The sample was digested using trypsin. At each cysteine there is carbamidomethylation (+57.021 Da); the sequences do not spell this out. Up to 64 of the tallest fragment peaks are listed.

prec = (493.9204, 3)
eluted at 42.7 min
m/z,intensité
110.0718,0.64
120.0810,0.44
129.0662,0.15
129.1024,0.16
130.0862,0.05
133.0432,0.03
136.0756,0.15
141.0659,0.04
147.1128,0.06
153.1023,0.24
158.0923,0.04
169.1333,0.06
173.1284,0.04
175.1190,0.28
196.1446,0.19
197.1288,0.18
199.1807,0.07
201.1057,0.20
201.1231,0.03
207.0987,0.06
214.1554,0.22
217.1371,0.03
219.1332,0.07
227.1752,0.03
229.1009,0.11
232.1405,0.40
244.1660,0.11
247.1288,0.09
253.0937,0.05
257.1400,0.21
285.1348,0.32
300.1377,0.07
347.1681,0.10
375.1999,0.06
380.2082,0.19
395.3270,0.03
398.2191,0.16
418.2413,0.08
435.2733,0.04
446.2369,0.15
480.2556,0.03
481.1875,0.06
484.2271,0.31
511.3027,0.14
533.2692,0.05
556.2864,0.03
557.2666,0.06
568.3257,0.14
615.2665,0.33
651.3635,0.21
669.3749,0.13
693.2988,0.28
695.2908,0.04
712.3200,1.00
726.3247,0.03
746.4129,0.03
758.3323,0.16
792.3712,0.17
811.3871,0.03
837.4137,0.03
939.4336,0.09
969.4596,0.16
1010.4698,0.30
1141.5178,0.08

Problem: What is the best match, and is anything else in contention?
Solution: HFLIGTVPMHDGR
Estimated probability: 0.99

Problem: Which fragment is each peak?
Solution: 175.1190 y1 | 232.1405 y2 | 347.1681 y3 | 484.2271 y4 | 615.2665 y5 | 712.3200 y6 | 811.3871 y7 | 969.4596 y9 | 285.1348 b2 | 398.2191 b3 | 511.3027 b4 | 568.3257 b5 | 669.3749 b6 | 158.0923 y1-NH3 | 695.2908 y6-NH3 | 380.2082 b3-H2O | 651.3635 b6-H2O | 257.1400 a2 | 169.1333 int(VP-CO) | 173.1284 int(TV-CO) | 197.1288 int(VP) | 199.1807 int(LI-CO) | 201.1057 int(PM-CO) | 201.1231 int(TV) | 227.1752 int(LI) | 229.1009 int(PM) | 253.0937 int(HD) | 481.1875 int(PMHD) | 110.0718 Imm-H | 120.0810 Imm-F

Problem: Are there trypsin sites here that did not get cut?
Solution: The peptide contains none.

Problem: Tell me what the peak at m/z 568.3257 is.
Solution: mz=568.3257; ion=b5; description=the first 5 residues (HFLIG), charge 1+